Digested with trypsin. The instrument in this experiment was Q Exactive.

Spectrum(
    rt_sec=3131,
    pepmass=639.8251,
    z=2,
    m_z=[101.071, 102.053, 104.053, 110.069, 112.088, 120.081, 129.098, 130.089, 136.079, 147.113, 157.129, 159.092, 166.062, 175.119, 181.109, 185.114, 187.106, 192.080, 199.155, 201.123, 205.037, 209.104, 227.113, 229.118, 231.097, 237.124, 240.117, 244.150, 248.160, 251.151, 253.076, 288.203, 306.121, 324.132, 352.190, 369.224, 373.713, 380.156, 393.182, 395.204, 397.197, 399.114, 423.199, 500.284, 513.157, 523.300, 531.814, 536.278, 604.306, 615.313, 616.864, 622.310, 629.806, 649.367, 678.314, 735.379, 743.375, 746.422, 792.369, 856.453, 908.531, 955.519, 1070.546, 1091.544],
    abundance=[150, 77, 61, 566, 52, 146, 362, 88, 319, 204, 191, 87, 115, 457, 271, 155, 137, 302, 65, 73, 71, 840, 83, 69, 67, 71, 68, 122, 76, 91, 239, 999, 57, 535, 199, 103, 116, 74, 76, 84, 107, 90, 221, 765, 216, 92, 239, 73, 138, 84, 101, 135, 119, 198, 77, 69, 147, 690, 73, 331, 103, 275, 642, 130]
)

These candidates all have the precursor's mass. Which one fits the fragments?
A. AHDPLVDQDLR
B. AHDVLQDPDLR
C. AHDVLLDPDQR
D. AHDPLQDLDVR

Best fit: B
Counting the matched b and y ions gives 7 for A, 13 for B, 11 for C and 6 for D.

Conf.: 99%
Fragment ions: Q immonium at 101.071 | H immonium at 110.069 | R-NH3 immonium at 112.088 | y(1) at 175.119 | a(2) at 181.109 | internal DL-CO at 201.123 | b(2) at 209.104 | internal DL at 229.118 | y(2) at 288.203 | b(3)-H2O at 306.121 | b(3) at 324.132 | a(4) at 395.204 | b(4) at 423.199 | y(4) at 500.284 | b(5) at 536.278 | y(10) 2+ at 604.306 | y(5) at 615.313 | y(6) at 743.375 | y(7) at 856.453 | y(8) at 955.519 | y(9) at 1070.546